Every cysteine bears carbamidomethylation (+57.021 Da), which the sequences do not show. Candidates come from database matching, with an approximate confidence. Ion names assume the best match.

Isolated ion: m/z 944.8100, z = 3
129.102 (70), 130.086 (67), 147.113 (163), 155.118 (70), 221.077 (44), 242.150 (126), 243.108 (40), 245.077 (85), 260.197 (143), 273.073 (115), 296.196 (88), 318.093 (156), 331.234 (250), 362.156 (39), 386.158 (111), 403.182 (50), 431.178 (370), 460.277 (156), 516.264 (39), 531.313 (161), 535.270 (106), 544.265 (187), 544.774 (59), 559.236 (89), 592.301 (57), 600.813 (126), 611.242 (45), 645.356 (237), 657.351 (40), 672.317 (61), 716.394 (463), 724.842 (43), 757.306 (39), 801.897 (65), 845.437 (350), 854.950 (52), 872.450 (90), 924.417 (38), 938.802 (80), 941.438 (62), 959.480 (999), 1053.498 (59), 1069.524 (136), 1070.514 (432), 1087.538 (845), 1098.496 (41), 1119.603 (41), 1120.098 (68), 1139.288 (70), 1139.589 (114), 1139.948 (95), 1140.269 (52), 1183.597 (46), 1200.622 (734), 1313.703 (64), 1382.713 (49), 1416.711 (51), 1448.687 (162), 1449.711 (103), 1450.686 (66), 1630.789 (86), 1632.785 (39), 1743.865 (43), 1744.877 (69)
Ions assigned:
147.113,y1
260.197,y2
331.234,y3
460.277,y4
531.313,y5
645.356,y6
716.394,y7
845.437,y8
959.480,y9
1087.538,y10
1200.622,y11
600.813,y11(2+)
1313.703,y12
657.351,y12(2+)
1632.785,b13
129.102,y1-H2O
130.086,y1-NH3
1069.524,y10-H2O
1070.514,y10-NH3
535.270,y10-H2O(2+)
1183.597,y11-NH3
592.301,y11-NH3(2+)
938.802,precursor-H2O(3+)
1416.711,precursor(2+)
242.150,int(IQ)
243.108,int(QN)
245.077,int(ED)
Top candidate: M(ox)NEDTVERIVRCIIQNEANAEALK (prob. 0.99)
Modifications: oxidation on M1
From protein: RELT-like protein 2 (RELL2, Q8NC24)
Organism: Homo sapiens
Precursor neutral mass: 2831.408 Da

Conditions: Source organism: Homo sapiens. Peptide fragmentation: HCD.